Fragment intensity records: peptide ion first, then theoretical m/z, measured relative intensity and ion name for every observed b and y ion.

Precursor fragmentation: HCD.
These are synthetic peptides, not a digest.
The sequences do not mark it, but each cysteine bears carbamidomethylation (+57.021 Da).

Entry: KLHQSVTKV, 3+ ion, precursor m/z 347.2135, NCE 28
118.086  100 [y1], 190.126  42 [b3^2+], 242.186  21 [b2], 246.181  92 [y2], 297.672  14 [b5^2+]
347.229  89 [y3], 379.245  49 [b3], 397.730  17 [b7^2+], 399.727  34 [y7^2+], 446.297  33 [y4]
456.269  37 [y8^2+], 533.329  45 [y5], 594.336  55 [b5], 661.388  17 [y6], 794.452  15 [b7]

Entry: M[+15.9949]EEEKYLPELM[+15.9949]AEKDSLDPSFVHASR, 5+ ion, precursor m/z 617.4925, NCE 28
175.119  4 [y1], 235.627  10 [y4^2+], 262.151  3 [y2], 277.085  5 [b2], 285.161  5 [y5^2+]
333.188  10 [y3], 358.696  5 [y6^2+], 402.212  5 [y7^2+], 406.128  3 [b3], 413.668  5 [b6^2+]
450.738  94 [y8^2+], 470.247  21 [y4], 486.916  3 [y13^3+], 508.251  7 [y9^2+], 529.930  2 [y14^3+]
535.170  6 [b4], 553.609  2 [y15^3+], 569.315  12 [y5], 602.621  8 [y16^3+], 608.309  10 [y11^2+]
640.316  12 [y17^3+], 665.823  8 [y12^2+], 683.330  16 [y18^3+], 715.681  100 [y19^3+], 729.870  4 [y13^2+]
753.376  3 [y20^3+], 803.416  8 [y7], 826.329  27 [b6], 829.910  4 [y15^2+], 900.469  17 [y8]
903.428  3 [y16^2+], 936.457  3 [y24^3+], 939.413  13 [b7], 1015.496  4 [y9]

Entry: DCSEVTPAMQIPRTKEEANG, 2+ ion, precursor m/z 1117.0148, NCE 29
276.065  46 [b2], 363.097  14 [b3], 492.139  77 [b4], 591.208  34 [b5], 692.256  55 [b6]
771.391  78 [y14^2+], 821.914  28 [y15^2+], 922.438  17 [b16^2+], 1001.501  100 [y9], 1059.501  24 [y19^2+]
1079.499  22 [b19^2+], 1114.585  32 [y10], 1242.644  26 [y11], 1541.774  51 [y14]